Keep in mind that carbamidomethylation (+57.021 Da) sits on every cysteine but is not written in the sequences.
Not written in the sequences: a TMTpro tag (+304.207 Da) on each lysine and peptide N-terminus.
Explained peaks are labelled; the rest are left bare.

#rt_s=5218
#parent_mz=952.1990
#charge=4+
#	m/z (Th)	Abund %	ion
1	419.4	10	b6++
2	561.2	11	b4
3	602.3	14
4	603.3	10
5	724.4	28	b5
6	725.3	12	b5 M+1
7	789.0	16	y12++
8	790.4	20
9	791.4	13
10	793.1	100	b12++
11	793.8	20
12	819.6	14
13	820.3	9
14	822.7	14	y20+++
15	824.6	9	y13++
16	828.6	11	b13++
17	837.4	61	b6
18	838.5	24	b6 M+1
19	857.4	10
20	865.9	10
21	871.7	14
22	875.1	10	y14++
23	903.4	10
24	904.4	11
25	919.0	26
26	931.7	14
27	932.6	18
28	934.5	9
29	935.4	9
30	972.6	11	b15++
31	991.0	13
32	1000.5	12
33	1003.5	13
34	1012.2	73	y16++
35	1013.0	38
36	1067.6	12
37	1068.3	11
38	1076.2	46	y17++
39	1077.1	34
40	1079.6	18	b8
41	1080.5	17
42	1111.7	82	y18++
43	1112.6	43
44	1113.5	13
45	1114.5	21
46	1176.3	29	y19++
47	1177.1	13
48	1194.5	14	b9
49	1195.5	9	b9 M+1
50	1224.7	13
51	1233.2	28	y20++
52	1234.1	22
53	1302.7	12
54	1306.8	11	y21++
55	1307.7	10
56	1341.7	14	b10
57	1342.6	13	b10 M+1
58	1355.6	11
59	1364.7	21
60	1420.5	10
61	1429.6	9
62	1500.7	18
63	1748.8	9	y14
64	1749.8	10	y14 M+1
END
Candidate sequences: {"AGAGYILEDFNEAQCNTAYQCLLIADQHCR": "90%"}
Molecular formula: C156[13C]7H250N44[15N]2O53S3
Calculated monoisotopic mass: 3804.7619 Da
Error: +1.3 ppm
Backbone bonds with an ion: 14 of 29
Neutral mass: 3804.767 Da

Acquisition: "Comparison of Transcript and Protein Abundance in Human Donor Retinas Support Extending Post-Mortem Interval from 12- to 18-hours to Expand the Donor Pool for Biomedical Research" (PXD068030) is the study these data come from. Sampled organism(s): Homo sapiens. Sample details: material: retina (macular punch inferior to fovea); mixed in multiplex: post-mortem interval 12 h and 18 h, 7 donors; fraction: high pH fraction 25% acetonitrile. Proteins were digested with trypsin. The instrument in this experiment was Orbitrap Eclipse; ions were fragmented by CID. MS2 resolution: low (0.5 m/z tolerance).